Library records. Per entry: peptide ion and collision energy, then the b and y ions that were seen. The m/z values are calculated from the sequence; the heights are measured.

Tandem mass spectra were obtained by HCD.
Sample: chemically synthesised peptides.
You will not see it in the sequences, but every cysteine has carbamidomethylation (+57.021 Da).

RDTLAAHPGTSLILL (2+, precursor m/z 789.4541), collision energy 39
132.102	3	y1
245.186	4	y2
272.135	5	b2
373.183	2	b3
383.204	26	b7++
431.730	4	b8++
460.241	20	b9++
486.267	2	b4
510.765	12	b10++
554.281	26	b11++
557.304	9	b5
610.823	7	b12++
628.341	42	b6
667.365	2	b13++
765.400	100	b7
919.474	1	b9
1107.554	1	b11
1220.638	2	b12

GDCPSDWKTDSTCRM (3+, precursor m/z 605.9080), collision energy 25
150.058	1	y1
173.056	5	b2
306.159	1	y2
333.086	20	b3
499.723	3	y8++
567.238	2	y4
592.763	9	y9++
650.276	4	y10++
654.270	5	y5
693.792	10	y11++
742.319	100	y12++
769.297	3	y6
818.277	1	b7
822.334	11	y13++
870.344	6	y7
998.439	1	y8

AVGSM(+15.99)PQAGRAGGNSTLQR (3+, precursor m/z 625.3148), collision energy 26
171.113	10	b2
175.119	1	y1
228.134	2	b3
315.166	2	b4
462.202	6	b5
486.240	1	b10++
521.759	1	b11++
530.286	1	y10++
550.269	1	b12++
558.797	5	y11++
594.316	5	y12++
635.802	1	b14++
658.345	2	y13++
687.313	1	b7
706.871	100	y14++
758.350	1	b8
775.406	1	y7
780.389	11	y15++
823.905	7	y16++
832.427	1	y8
852.416	76	y17++
901.950	1	y18++
903.464	1	y9

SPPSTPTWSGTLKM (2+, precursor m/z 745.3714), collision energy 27
150.058	1	y1
185.092	59	b2
278.153	12	y2
282.145	11	b3
369.177	8	b4
391.237	3	y3
470.225	17	b5
492.285	1	y4
510.763	1	y9++
549.307	4	y5
561.287	2	y10++
636.339	8	y6
653.329	35	y12++
668.325	2	b7
670.846	1	b13++
701.855	65	y13++
822.418	4	y7
854.404	3	b8
923.466	3	y8
941.436	1	b9
998.458	1	b10
1020.518	66	y9
1099.505	2	b11
1121.566	12	y10
1208.598	16	y11
1212.589	8	b12
1305.651	100	y12

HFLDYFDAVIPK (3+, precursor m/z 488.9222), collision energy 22
147.113	3	y1
244.166	40	y2
264.181	3	y5++
285.135	4	b2
321.695	5	y6++
338.658	1	b5++
357.250	18	y3
395.229	12	y7++
398.219	2	b3
412.192	5	b6++
456.318	19	y4
469.706	5	b7++
505.224	6	b8++
513.246	29	b4
527.355	26	y5
554.759	3	b9++
642.382	71	y6
676.309	100	b5
789.451	11	y7
823.377	11	b6
938.404	13	b7
1009.441	9	b8
1108.510	4	b9

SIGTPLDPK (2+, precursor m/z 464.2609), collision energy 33
147.113	6	y1
201.123	21	b2
244.166	100	y2
258.145	7	b3
285.168	1	y5++
335.692	1	y6++
359.193	9	y3
456.245	1	b5
472.277	1	y4
569.329	33	y5
670.377	3	y6
727.398	37	y7
840.483	1	y8

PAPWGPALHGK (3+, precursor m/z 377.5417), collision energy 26
147.113	5	y1
169.097	54	b2
171.100	5	y3++
204.134	18	y2
227.642	3	y4++
266.150	2	b3
311.687	49	y6++
340.198	21	y7++
341.193	33	y3
433.238	14	y8++
452.229	1	b4
454.277	24	y4
464.245	1	b9++
481.764	100	y9++
509.251	56	b5
517.283	14	y10++
525.314	40	y5
622.367	35	y6
677.341	7	b7
679.389	71	y7
790.425	1	b8
865.468	30	y8

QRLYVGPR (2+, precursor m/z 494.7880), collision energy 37
175.119	92	y1
272.172	15	y2
285.167	28	b2
329.193	65	y3
398.251	15	b3
428.262	61	y4
430.759	12	y7++
561.314	38	b4
591.325	71	y5
660.383	34	b5
704.409	100	y6
717.404	68	b6
814.457	14	b7

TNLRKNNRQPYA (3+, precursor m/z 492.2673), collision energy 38
216.098	25	b2
243.145	1	b4++
253.118	13	y2
329.182	2	b3
350.171	15	y3
421.236	1	b7++
485.283	10	b4
499.286	50	b8++
563.315	100	b9++
573.810	10	y9++
611.842	11	b10++
630.352	55	y10++
634.331	29	y5
687.373	56	y11++
693.373	25	b11++
748.374	9	y6
862.417	6	y7
990.512	5	y8

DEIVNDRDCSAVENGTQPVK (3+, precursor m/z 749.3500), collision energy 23
147.113	17	y1
245.077	71	b2
246.181	1	y2
343.234	38	y3
358.161	49	b3
436.727	6	y8++
457.229	17	b4
471.293	5	y4
486.261	10	y9++
521.780	4	y10++
559.233	5	b9++
565.296	1	y11++
572.340	6	y5
602.749	7	b10++
629.362	22	y6
638.267	46	b11++
687.801	30	b12++
743.405	51	y7
752.323	19	b13++
780.875	4	y14++
809.344	6	b14++
837.855	5	b15++
838.389	13	y15++
842.400	2	b7
872.447	78	y8
888.379	4	b16++
895.410	69	y16++
944.945	100	y17++
952.408	7	b17++
957.427	3	b8
971.516	31	y9
1001.487	41	y18++
1042.553	8	y10
1050.469	6	b19++
1117.458	3	b9
1129.585	3	y11
1204.490	6	b10
1275.527	21	b11
1374.595	9	b12

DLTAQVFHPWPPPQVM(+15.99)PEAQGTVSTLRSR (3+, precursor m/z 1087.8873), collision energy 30
175.119	40	y1
229.118	37	b2
330.166	57	b3
401.203	24	b4
488.780	12	y9++
529.262	59	b5
588.328	30	y11++
628.330	67	b6
701.376	44	y13++
775.398	43	b7
824.428	22	y15++
912.457	94	b8
985.510	22	y18++
1034.036	98	y19++
1127.076	17	y20++
1175.602	100	y21++
1195.589	54	b10
1401.745	28	y13

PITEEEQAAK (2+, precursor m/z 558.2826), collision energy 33
147.113	8	y1
211.144	38	b2
218.150	6	y2
289.187	8	y3
312.192	9	b3
417.246	7	y4
441.234	3	b4
453.214	1	y8++
509.756	1	y9++
546.288	7	y5
570.277	3	b5
675.331	12	y6
699.320	3	b6
804.373	14	y7
827.378	2	b7
898.415	2	b8
905.421	100	y8
969.452	1	b9
1018.505	18	y9